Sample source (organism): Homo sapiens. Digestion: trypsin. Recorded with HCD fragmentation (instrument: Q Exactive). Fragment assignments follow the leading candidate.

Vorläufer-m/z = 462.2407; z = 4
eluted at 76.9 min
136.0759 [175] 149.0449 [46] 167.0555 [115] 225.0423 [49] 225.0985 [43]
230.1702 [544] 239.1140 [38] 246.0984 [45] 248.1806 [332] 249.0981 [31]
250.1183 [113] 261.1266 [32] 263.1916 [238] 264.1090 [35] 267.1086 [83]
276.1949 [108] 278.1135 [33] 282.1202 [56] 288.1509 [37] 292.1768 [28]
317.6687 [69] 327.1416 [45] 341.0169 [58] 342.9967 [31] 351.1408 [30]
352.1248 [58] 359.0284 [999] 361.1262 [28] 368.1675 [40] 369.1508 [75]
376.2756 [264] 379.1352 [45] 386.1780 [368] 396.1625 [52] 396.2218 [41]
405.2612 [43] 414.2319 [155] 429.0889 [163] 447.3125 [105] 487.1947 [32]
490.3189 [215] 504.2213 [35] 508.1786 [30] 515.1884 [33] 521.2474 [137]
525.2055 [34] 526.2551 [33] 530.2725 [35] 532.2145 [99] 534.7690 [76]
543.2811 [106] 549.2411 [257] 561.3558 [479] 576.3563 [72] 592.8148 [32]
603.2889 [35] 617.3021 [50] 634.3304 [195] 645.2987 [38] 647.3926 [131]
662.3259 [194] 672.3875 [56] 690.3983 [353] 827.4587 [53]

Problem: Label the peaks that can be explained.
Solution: 376.2756 y1 +K[+229.1629]; 490.3189 y2 +N; 561.3558 y3 +A; 690.3983 y4 +E; 827.4587 y5 +H; 414.2319 y5++; 543.2811 y8++ +NGS; 592.8148 y9++ +V; 386.1780 b3 +NDR; 549.2411 b4 +Y; 662.3259 b5 +I; 672.3875 y4-H2O; 534.7690 y8-NH3++; 368.1675 b3-H2O; 369.1508 b3-NH3; 532.2145 b4-NH3; 645.2987 b5-NH3; 521.2474 a4; 634.3304 a5; 264.1090 GSH-H2O internal; 282.1202 GSH internal; 396.1625 NGSH internal; 136.0759 imm. Y; 230.1702 cleaved tag

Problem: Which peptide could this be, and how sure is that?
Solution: NDRYIVNGSHEANK[+229.1629] 99%

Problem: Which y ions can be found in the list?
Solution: y1, y2, y3, y4, y5, y8 and y9.